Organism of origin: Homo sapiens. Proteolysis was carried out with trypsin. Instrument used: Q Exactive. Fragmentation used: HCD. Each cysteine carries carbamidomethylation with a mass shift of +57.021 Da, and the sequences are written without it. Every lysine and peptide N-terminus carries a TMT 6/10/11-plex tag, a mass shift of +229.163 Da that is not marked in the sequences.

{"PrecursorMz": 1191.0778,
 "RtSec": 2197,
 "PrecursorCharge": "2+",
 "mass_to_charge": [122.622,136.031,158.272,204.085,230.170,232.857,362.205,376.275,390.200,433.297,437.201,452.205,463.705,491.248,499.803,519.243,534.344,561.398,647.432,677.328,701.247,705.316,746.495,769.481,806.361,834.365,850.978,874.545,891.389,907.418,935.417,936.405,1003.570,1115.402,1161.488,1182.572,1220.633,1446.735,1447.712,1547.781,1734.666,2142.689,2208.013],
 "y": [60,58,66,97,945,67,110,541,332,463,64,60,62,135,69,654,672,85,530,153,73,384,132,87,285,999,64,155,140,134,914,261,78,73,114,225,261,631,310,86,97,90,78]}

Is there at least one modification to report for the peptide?
No modification to report.

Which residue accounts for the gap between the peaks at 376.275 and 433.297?
They sit 57.022 apart, and that matches glycine (G) (residue mass 57.021).

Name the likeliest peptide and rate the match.
CEWETPEGCEQVLTGK
Confidence: almost certain
Competing matches: none found

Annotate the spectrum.
230.170	cleaved tag
362.205	a1
376.275	y1
390.200	b1
433.297	y2
491.248	a2
519.243	b2
534.344	y3
647.432	y4
677.328	a3
705.316	b3
746.495	y5
834.365	b4
874.545	y6
907.418	a5
935.417	b5
1161.488	b7
1182.572	parent-NH3^2+
1220.633	y9
1446.735	y11
1547.781	y12

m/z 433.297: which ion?
The peak at m/z 433.297 is the ion y2, which here means the last 2 residues (GK), charge 1+.

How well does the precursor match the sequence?
The mass error is -1.4 ppm, as the calculated m/z is 1191.0795.

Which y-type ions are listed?
y1, y2, y3, y4, y5, y6, y9, y11 and y12.

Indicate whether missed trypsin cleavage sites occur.
Count: 0.